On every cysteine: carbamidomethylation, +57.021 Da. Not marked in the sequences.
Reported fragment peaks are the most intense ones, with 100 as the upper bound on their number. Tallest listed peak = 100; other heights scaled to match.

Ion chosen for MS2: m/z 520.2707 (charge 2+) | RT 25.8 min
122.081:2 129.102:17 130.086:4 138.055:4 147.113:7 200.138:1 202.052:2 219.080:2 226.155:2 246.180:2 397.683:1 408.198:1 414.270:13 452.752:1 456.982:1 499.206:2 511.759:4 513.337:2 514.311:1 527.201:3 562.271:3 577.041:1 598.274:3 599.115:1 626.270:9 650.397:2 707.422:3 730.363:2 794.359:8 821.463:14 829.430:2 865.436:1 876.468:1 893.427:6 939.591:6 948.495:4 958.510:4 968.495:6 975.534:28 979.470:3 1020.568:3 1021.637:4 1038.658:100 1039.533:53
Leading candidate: AM(ox)NGHVPAVK (99%)
Modified residues: oxidation on M2
Calculated monoisotopic mass: 1038.5280 Da
Explained intensity: 50%
Bond coverage: 8 of 9
Protein: Ankyrin repeat and KH domain-containing protein 1 (ANKHD1, Q8IWZ3)
Location: 1198-1207
Measured neutral mass: 1038.527 Da
Stretches of unproven order: P7-A8
Labelled peaks: {"y1-H2O": 129.102, "y1-NH3": 130.086, "y1": 147.113, "b2": 219.080, "y2": 246.180, "b8^2+": 397.683, "internal NGHV": 408.198, "y4": 414.270, "a5": 499.206, "precursor-NH3^2+": 511.759, "y5": 513.337, "b5": 527.201, "b6-CH4SO": 562.271, "a6": 598.274, "b6": 626.270, "y6": 650.397, "y7": 707.422, "b8-CH4SO": 730.363, "b8": 794.359, "y8": 821.463, "b9-CH4SO": 829.430, "a9": 865.436, "b9": 893.427, "y9": 968.495, "precursor": 1039.533}

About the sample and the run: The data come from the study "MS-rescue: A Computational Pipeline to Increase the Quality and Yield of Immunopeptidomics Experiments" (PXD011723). The sample comes from Homo sapiens. No protease digestion was performed before the peptides were measured. The peptides were measured on Orbitrap Fusion Lumos.